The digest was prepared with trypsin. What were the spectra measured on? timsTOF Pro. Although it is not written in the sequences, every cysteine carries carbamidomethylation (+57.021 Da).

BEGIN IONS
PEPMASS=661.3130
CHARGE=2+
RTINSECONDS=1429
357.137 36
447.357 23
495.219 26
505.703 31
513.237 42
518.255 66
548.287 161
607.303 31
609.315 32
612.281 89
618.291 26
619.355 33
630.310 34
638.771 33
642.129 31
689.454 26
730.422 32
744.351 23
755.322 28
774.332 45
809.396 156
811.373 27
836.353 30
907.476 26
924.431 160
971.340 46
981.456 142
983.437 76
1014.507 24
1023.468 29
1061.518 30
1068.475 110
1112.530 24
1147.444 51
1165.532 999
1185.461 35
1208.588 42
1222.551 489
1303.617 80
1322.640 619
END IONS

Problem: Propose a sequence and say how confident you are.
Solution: VGPSGDFNPEFR (prob. 0.99)

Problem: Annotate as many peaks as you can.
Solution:
- 548.287: y4
- 809.396: y6
- 924.431: y7
- 981.456: y8
- 1068.475: y9
- 1165.532: y10
- 1222.551: y11
- 513.237: b6
- 774.332: b8
- 495.219: b6-H2O

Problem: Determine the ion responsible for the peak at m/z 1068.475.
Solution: The annotation at m/z 1068.475 is y9, which stands for the last 9 residues (SGDFNPEFR), charge 1+.